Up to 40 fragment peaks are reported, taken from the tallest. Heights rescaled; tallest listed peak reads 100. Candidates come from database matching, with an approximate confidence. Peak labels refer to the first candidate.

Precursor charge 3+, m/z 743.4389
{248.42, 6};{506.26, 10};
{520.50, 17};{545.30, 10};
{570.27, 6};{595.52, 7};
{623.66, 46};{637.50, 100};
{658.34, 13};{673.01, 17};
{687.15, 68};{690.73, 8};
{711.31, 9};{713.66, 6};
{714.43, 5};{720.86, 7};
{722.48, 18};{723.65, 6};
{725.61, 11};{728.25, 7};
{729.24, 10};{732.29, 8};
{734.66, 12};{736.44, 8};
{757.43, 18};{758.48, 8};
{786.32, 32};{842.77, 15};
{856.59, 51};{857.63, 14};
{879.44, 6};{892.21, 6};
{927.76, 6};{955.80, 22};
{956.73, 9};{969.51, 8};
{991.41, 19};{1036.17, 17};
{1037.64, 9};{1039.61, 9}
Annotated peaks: none
Rank 1: unidentified
Observed mass: 2227.295 Da

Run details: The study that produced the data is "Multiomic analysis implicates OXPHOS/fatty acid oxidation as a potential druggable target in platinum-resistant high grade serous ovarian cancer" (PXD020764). The sample analysed here came from Homo sapiens. The protease here was trypsin. The instrument in this experiment was Orbitrap Fusion; ions were fragmented by CID. The fragment scans are low resolution (about ±0.5 m/z).